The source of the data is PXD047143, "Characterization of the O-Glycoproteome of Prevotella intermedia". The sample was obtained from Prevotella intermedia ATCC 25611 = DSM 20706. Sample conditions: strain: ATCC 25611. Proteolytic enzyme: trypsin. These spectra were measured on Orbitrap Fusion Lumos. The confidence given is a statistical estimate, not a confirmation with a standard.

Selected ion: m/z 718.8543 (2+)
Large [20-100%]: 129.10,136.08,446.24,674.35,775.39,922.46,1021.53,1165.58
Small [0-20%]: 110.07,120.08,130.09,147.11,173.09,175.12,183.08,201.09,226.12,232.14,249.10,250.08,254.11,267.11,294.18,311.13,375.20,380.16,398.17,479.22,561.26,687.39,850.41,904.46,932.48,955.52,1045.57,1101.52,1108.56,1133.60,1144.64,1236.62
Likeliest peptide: EAAGSVFTLDAE[Methyl]GR
Confidence: highly likely
Modifications: methylation on E12
Error: -0.2 ppm
Bond coverage: 12 of 13
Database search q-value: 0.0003
Neutral mass: 1435.694 Da
Assignments: y8 (922.46), y7 (775.39), y11 (1165.58), y9 (1021.53), y4 (446.24), y6 (674.35), y10 (1108.56), y5 (561.26), b5-H2O (398.17), b2 (201.09), b3-H2O (254.11), b4-H2O (311.13), a2 (173.09), y12 (1236.62), y1 (175.12), immonium F (120.08), y3 (375.20), y8-H2O (904.46), b2-H2O (183.08), y2 (232.14)